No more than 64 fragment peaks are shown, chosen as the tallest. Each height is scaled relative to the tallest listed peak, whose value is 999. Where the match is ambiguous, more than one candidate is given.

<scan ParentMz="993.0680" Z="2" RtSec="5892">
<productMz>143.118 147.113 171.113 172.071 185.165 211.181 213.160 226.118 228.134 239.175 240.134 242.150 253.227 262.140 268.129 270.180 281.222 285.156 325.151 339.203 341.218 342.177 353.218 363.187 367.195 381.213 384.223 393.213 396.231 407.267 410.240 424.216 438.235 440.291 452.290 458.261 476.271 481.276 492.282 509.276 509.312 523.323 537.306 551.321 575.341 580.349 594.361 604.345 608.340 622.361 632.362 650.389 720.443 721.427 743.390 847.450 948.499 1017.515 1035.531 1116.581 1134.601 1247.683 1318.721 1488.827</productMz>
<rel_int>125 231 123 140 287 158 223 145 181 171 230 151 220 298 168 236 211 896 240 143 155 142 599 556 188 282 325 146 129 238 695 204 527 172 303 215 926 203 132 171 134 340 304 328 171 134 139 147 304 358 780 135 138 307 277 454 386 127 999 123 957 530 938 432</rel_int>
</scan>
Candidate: VLNGLGIAIVSTSQGVLTDK
Conf.: 80%
Other candidates: VLNGLGIALVSTSQGVITDK, 15%
Assignments (first sequence): 147.11 y1; 262.14 y2; 363.19 y3; 476.27 y4; 575.34 y5; 632.36 y6; 847.45 y8; 948.50 y9; 1035.53 y10; 1134.60 y11; 1247.68 y12; 1318.72 y13; 1488.83 y15; 213.16 b2; 384.22 b4; 458.26 y4-H2O; 743.39 y7-NH3; 1017.52 y10-H2O; 1116.58 y11-H2O; 367.20 b4-NH3; 537.31 b6-NH3; 650.39 b7-NH3; 720.44 b8-H2O; 721.43 b8-NH3; 185.17 a2; 143.12 int GL-CO; 171.11 int GL; 172.07 int NG; 228.13 int LN; 242.15 int GIA; 270.18 int GVL; 285.16 int LNG; 341.22 int GLGI; 342.18 int NGLG

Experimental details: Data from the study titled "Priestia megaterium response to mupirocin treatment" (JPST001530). The sample was taken from Priestia megaterium NBRC 15308 = ATCC 14581. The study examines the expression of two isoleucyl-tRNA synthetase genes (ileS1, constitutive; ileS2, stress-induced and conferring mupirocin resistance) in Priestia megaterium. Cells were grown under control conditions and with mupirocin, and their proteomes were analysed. The sample: strain: NBRC 15308 (ATCC 14581). The peptides result from digestion with trypsin. The spectra were recorded on Q Exactive.